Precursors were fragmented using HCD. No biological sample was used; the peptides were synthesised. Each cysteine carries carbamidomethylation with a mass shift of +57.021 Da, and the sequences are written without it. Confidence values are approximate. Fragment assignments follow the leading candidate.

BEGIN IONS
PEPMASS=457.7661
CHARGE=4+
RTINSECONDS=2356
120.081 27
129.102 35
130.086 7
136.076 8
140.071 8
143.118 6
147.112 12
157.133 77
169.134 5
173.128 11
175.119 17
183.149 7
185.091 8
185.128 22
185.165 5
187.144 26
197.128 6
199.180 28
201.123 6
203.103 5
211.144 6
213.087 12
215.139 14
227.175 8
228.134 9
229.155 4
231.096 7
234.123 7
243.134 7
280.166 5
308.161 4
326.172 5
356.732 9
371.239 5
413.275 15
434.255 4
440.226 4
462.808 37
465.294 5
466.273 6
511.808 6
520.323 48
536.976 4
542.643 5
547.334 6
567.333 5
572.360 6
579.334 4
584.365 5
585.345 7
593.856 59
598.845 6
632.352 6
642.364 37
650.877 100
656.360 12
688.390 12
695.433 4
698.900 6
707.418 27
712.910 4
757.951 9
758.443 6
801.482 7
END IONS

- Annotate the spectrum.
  {"y(1) +R": 175.119, "y(3) +PV": 371.239, "y(5) +GR": 584.365, "y(6)^2 +K": 356.732, "y(7)^2 +I": 413.275, "y(8)^2 +V": 462.808, "y(9)^2 +D": 520.323, "y(10)^2 +F": 593.856, "y(11)^2 +N": 650.877, "y(11)^3": 434.255, "y(12)^2 +L": 707.418, "y(13)^2 +T": 757.951, "b(2) +AL": 185.128, "y(5)-17": 567.333, "y(6)-17": 695.433, "y(9)-17^2": 511.808, "y(10)-17^2": 585.345, "y(12)-17^2": 698.900, "a(2)": 157.133, "PV-28 internal": 169.134, "TL-28 internal": 187.144, "PV internal": 197.128, "ET-28 internal": 203.103, "ET-18 internal": 213.087, "TL internal": 215.139, "LN internal": 228.134, "ET internal": 231.096, "LE internal": 243.134, "F immonium": 120.081}

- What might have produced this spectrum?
  ALETLNFDVIKGRPVR (99%)

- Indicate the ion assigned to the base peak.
  Ion: y(11)^2. m/z: 650.877. Corresponds to the last 11 residues (NFDVIKGRPVR), charge 2+.